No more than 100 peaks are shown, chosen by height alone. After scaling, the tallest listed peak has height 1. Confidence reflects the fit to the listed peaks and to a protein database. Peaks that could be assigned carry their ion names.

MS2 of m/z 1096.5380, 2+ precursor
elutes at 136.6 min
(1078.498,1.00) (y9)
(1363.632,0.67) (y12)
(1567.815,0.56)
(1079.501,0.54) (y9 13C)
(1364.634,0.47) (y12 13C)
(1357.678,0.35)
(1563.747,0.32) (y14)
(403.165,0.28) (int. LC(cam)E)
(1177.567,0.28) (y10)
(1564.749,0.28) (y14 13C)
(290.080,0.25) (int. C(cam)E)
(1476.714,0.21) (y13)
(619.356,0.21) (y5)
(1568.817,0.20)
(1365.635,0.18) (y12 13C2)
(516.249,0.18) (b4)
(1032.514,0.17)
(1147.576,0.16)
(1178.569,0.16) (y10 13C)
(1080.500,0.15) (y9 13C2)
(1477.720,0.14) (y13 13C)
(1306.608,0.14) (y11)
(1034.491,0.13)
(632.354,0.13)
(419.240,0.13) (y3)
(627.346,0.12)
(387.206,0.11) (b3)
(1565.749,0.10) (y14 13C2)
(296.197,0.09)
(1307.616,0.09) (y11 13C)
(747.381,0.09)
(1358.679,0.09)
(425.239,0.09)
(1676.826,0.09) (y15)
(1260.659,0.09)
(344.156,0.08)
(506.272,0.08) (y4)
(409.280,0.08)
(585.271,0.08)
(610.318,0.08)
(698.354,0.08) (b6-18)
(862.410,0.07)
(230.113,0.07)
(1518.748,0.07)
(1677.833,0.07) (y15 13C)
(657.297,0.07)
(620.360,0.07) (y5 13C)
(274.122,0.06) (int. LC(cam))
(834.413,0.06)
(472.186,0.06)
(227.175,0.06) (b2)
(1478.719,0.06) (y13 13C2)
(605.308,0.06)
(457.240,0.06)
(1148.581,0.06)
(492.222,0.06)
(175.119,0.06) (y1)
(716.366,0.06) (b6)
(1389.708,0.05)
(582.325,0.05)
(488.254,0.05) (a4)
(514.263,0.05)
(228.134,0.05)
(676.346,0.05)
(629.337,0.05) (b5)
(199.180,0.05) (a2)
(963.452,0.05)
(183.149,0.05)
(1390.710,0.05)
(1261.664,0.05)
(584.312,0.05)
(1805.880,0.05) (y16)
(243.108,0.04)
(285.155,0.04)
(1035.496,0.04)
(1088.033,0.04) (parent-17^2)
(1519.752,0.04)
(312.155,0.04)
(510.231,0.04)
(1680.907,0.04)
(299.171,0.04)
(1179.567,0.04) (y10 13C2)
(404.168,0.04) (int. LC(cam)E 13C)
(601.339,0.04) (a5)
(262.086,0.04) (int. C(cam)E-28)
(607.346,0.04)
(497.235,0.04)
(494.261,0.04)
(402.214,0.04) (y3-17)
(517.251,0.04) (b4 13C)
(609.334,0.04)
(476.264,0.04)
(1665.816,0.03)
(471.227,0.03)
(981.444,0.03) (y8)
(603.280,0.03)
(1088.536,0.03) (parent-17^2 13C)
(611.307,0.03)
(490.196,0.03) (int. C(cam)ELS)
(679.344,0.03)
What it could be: {"LLC(cam)ELSLGEVPSC(cam)DLSPFR": "99%"}
Elemental formula: C95H154N24O31S2 | Theoretical neutral mass: 2191.0653 Da | Precursor mass error: -1.8 ppm | Backbone bonds with an ion: 14 of 18 | Observed mass: 2191.061 Da

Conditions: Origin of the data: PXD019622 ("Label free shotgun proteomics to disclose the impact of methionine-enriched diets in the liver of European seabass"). The sample comes from Dicentrarchus labrax. The sample: material: liver; time: 85 days of feeding. Proteins were cut into peptides with trypsin. Data were collected on Q Exactive.